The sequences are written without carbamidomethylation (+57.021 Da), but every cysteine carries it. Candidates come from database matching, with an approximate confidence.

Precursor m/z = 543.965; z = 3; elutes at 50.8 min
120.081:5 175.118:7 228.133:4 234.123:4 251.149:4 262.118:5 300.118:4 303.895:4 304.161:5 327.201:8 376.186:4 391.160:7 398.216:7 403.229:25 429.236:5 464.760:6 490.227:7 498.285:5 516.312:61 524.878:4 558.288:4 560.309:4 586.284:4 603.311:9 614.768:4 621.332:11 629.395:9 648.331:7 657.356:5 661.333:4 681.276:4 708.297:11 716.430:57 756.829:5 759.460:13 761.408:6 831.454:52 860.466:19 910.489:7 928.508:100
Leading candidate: VLNFEVPDSLLVER
Conf.: 99%
Also possible: none
Mods: none; Calculated monoisotopic mass: 1628.8774 Da; Explained intensity: 76%; Bonds covered: 10 of 13; From protein: adenylate kinase (PPAR00522_LOCUS13274, A0A7S0V1Q0); Protein positions: 138-151
Peak annotations: 120.081 (imm(F)) | 175.118 (y1) | 228.133 (internal-LN) | 234.123 (internal-NF-CO) | 262.118 (internal-NF) | 300.118 (internal-PDS) | 304.161 (y2) | 327.201 (b3) | 376.186 (internal-FEV) | 391.160 (internal-NFE) | 403.229 (y3) | 429.236 (internal-DSLL) | 464.760 (y8 2+) | 490.227 (internal-NFEV) | 516.312 (y4) | 586.284 (b5-NH3) | 603.311 (b5) | 629.395 (y5) | 716.430 (y6) | 831.454 (y7) | 910.489 (y8-H2O) | 928.508 (y8)

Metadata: Taxonomy: Polytomella sp. SAG 198.80. Recorded for this sample: strain: SAG 198.80; material: cells; medium: HAP medium with acetate (1 gC/L); time: exponential growth phase. Proteins were proteolysed with trypsin. For these measurements the instrument was Q Exactive HF.